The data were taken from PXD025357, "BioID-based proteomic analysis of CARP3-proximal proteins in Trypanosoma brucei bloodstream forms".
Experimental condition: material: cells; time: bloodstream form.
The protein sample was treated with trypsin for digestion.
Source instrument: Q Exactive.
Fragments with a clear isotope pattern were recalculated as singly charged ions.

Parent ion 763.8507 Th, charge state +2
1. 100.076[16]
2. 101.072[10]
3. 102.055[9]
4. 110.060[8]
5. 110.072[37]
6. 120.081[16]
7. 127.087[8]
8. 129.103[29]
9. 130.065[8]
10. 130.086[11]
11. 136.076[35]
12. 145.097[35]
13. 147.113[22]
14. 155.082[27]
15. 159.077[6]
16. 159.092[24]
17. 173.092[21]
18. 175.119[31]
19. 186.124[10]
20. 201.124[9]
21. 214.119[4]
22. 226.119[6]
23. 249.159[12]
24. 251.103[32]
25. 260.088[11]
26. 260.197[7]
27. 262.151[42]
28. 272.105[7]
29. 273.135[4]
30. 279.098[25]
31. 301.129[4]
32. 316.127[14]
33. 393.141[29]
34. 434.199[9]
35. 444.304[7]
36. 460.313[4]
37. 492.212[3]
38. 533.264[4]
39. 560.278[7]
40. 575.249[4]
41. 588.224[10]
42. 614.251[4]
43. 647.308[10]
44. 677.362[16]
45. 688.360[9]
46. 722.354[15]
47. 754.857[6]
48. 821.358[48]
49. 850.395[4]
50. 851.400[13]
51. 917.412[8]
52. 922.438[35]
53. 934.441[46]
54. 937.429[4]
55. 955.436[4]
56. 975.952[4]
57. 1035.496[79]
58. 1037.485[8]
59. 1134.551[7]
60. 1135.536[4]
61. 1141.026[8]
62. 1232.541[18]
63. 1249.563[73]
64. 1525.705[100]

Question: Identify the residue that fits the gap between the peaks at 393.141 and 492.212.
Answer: The distance between the peaks is 99.071, which fits the residue mass of valine (V), 99.068.

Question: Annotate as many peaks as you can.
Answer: 175.119 y1 +R | 262.151 y2 +S | 434.199 y4 +GD | 533.264 y5 +V | 647.308 y6 +N | 821.358 y7 +C[Propionamide] | 934.441 y8 +I | 1035.496 y9 +T | 1134.551 y10 +V | 279.098 b2 +DY | 393.141 b3 +N | 492.212 b4 +V | 917.412 y8-NH3 | 575.249 b5-H2O | 251.103 a2 | 260.088 GDS internal | 136.076 imm Y

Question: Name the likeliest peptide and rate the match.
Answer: DYNVTIC[Propionamide]NVGDSR (prob. 90%)